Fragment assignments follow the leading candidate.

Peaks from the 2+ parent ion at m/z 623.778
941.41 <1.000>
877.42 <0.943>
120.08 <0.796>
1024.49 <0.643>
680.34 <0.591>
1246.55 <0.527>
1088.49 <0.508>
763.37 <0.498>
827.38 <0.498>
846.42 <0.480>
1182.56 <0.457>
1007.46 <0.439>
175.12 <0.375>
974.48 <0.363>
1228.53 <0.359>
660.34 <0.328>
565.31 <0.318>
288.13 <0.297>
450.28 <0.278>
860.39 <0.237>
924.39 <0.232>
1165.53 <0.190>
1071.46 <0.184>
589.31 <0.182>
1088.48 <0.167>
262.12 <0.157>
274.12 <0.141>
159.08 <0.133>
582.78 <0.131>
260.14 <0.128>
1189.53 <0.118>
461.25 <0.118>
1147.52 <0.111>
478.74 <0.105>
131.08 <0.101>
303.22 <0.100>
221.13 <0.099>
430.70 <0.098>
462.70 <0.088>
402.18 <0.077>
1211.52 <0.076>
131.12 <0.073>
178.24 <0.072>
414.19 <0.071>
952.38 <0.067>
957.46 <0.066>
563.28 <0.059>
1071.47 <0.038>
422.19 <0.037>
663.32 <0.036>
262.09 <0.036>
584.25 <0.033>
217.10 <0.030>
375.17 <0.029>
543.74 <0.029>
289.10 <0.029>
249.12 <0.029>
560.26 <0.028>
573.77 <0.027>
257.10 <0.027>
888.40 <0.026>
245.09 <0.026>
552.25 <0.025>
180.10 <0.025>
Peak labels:
175.12 y1
303.22 y2
450.28 y3
565.31 y4
680.34 y5
827.38 y6
414.19 y6++
941.41 y7
1088.49 y8
1189.53 y9
159.08 b2
763.37 y6-CH4SO
877.42 y7-CH4SO
924.39 y7-NH3
462.70 y7-NH3++
1024.49 y8-CH4SO
1071.46 y8-NH3
288.13 b3-H2O
402.18 b4-H2O
131.08 a2
221.13 internal TF-CO
249.12 internal TF
262.09 internal NM[+15.9949]
262.12 internal FN
120.08 immonium F
Top hit: GTFNM[+15.9949]DDFKR 0.99
Chemical formula: C53H79N15O18S
Monoisotopic mass: 1245.5448 Da
Matched intensity: 60%
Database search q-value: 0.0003
Order not fixed by the main ion series: none

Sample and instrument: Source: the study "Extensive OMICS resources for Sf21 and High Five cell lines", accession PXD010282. Species listed for the study: Spodoptera frugiperda and Trichoplusia ni. Experimental condition: strain: High Five; material: cells; extract: tryptic peptides, high pH reversed-phase prefractionated; method: MaxQuant Andromeda peak list, HCD FTMS. Digest: trypsin. Note that fragments of known charge are reported as if singly charged.